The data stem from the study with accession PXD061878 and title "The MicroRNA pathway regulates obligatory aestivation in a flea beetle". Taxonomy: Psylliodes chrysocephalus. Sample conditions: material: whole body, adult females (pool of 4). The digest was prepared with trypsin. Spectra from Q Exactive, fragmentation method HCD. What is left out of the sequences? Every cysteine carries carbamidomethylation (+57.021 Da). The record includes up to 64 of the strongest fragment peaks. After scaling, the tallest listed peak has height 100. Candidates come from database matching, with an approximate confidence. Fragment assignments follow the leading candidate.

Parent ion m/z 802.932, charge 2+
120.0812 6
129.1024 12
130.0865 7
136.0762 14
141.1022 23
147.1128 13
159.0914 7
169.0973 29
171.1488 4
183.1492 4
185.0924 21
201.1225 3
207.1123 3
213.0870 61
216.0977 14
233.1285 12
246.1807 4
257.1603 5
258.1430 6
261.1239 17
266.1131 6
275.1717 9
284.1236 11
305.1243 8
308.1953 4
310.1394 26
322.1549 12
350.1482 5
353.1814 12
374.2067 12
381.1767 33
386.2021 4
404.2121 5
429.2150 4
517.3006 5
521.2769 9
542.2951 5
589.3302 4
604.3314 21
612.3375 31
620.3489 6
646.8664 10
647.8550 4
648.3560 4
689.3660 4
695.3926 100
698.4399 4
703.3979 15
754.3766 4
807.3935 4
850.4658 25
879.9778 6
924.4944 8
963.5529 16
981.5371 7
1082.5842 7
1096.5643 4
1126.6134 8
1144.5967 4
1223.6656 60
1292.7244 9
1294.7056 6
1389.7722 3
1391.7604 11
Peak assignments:
y1: 147.1128
y2: 246.1807
y10: 1082.5842
y12: 1292.7244
y12^2: 646.8664
y13: 1389.7722
y13^2: 695.3926
b2: 216.0977
y1-18: 129.1024
y1-17: 130.0865
y11-18^2: 589.3302
int. PPL: 308.1953
F immonium: 120.0812
Y immonium: 136.0762
Top candidate: TNPPLGGLFVAEYVK
Probability: 0.90
Formula: C76H117N17O21; Cleavages seen: 5 of 14; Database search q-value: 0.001; Order not shown by the fragments: T1-N2, P4-L5, G6-Y13